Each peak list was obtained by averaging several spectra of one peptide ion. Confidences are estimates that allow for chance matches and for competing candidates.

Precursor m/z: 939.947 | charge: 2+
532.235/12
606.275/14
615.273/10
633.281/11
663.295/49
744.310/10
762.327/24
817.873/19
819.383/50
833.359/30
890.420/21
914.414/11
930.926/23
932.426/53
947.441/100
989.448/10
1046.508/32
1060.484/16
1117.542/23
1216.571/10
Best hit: MIGETTEAVGAGVGGGSSGNK (prob. 99%)
Mods: none | Molecular formula: C75H127N23O31S | Theoretical neutral mass: 1877.8789 Da | Bonds covered: 10 of 20 | Residues whose order the peaks leave open: M1-I2, G3-T5, G12-V13, G15-K21
Annotated peaks:
606.275	y(7)
663.295	y(8)
819.383	y(10)
890.420	y(11)
947.441	y(12)
1046.508	y(13)
817.873	y(19)^2
532.235	b(5)
633.281	b(6)
762.327	b(7)
833.359	b(8)
932.426	b(9)
989.448	b(10)
1060.484	b(11)
1216.571	b(13)
615.273	b(6)-H2O
744.310	b(7)-H2O
914.414	b(9)-H2O
930.926	p-H2O^2

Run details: Source organism: Zea mays. The data were collected using CID fragmentation.